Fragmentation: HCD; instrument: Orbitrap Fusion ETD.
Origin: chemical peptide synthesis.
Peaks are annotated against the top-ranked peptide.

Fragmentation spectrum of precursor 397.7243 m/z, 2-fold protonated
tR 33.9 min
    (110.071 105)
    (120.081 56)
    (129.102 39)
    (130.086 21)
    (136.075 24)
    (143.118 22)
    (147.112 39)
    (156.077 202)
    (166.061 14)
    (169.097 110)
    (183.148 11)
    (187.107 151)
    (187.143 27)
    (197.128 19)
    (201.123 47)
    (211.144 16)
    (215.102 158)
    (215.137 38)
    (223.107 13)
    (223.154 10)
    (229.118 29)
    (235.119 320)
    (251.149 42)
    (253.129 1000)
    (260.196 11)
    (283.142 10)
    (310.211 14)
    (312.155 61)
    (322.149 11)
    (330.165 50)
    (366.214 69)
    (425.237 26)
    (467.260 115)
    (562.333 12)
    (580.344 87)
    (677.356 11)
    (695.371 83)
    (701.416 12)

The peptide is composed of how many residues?
7 residues.

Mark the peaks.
{"253.13": "y2", "235.12": "y2-H2O", "156.08": "y1", "215.10": "b2", "187.11": "a2", "467.26": "y4", "110.07": "immonium H", "580.34": "y5", "695.37": "y6", "366.21": "y3", "312.16": "internal-DIT-H2O", "330.17": "internal-DIT", "201.12": "internal-DI-CO", "215.14": "internal-IT", "229.12": "internal-DI", "187.14": "internal-IT-CO", "197.13": "internal-IT-H2O", "211.14": "internal-LP", "562.33": "y5-H2O", "677.36": "y6-H2O", "183.15": "internal-LP-CO"}

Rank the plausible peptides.
VDITLPH (confident)

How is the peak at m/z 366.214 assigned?
m/z 366.214 represents y3, namely the last 3 residues (LPH), charge 1+.